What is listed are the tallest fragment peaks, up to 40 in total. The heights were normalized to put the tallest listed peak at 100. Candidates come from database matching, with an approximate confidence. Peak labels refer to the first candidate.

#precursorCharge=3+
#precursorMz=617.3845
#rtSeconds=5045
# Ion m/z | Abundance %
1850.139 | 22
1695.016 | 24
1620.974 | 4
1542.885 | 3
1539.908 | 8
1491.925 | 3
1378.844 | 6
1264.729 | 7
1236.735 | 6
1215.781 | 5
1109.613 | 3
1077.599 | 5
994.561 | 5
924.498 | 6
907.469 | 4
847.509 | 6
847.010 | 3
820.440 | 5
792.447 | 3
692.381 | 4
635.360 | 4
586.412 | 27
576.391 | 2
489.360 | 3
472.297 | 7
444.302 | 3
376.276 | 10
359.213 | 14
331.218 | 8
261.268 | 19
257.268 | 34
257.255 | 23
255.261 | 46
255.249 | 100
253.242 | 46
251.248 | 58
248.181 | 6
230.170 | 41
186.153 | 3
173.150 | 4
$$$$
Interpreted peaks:
  376.276 y1 +K[+229.1629]
  489.360 y2 +L
  586.412 y3 +P
  1215.781 y7
  1378.844 y8 +Y
  1491.925 y9 +L
  359.213 b1 +[+229.1629]-E
  472.297 b2 +L
  635.360 b3 +Y
  692.381 b4 +G
  820.440 b5 +Q
  907.469 b6 +S
  1264.729 b7 +K[+229.1629]
  331.218 a1
  444.302 a2
  792.447 a5
  1236.735 a7
  1850.139 p
  230.170 whole tag
Interpretation: [+229.1629]-ELYGQSK[+229.1629]PLK[+229.1629] (confidence 99%)
Elemental formula: C77[13C]12H147N16[15N]3O22
Monoisotopic mass: 1849.1282 Da
Matched intensity: 31%
Backbone bonds with an ion: 9 of 9
Protein: adenosylhomocysteinase (A0A3Q2DK66)
Protein positions: 37-46
Organism: Cyprinodon variegatus
Residues whose order the peaks leave open: none

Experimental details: Sampled organism(s): Cyprinodon variegatus. Conditions of this sample: run type: fraction series; material: liver; sex: male; TMT mix: 5 ethinyl estradiol 100 ng/L pools and 5 solvent control (DMSO) pools; time: 7 days exposure. Protein cleavage by trypsin. The mass spectrometer used for acquisition was LTQ Orbitrap Elite.